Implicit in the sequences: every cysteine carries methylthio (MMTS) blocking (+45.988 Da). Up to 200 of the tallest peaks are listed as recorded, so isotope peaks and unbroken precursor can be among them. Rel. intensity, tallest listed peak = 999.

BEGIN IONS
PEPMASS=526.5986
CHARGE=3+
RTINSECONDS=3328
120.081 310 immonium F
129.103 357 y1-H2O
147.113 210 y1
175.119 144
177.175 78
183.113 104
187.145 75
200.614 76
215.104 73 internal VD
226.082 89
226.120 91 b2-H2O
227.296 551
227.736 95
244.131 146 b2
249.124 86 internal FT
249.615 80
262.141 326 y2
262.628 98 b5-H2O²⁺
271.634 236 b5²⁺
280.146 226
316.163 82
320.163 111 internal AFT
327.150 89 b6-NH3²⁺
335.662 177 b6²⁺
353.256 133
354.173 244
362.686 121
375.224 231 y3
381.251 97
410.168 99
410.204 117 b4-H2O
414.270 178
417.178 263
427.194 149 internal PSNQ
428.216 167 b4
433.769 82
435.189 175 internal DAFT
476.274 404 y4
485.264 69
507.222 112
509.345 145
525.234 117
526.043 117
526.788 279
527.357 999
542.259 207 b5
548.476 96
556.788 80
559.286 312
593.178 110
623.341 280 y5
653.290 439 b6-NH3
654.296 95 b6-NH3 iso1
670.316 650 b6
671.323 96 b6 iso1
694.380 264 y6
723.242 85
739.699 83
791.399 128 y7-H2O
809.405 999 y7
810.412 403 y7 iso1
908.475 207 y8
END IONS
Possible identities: {"KDPSNQVDAFTIDK": "99%"}
PTMs: none
Formula: C68H108N18O25
Calculated monoisotopic mass: 1576.7733 Da
Precursor error: +0.4 ppm
Explained intensity: 57%
Cleavages seen: 11 of 13
Order taken from the database: K1-D2, P3-S4

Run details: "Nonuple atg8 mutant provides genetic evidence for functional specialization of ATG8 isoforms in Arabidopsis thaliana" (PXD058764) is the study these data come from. The specimen is from Arabidopsis thaliana. Digestion: trypsin. For these measurements the instrument was Orbitrap Exploris 480 and fragmentation was done by HCD.